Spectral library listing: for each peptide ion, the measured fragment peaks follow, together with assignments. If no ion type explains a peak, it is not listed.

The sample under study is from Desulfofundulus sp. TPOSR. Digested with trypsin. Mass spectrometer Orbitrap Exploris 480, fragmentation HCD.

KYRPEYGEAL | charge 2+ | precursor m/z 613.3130
101.108 102 a1
102.055 125 imm E
132.102 447 y1
136.077 167 imm Y
203.140 478 y2
419.221 88 b6(2+)
503.744 160 b8-NH3(2+)
512.248 999 b8(2+)
528.295 182 b4-NH3
538.764 156 b9-H2O(2+)
547.768 658 b9(2+)
604.810 178 prec-NH3(2+)
674.356 144 b5
837.440 133 b6
894.451 115 b7
934.469 101 y8
995.493 144 a8
1023.493 790 b8
1066.530 126 a9
1094.535 272 b9
1097.538 155 y9
Certainty: fairly high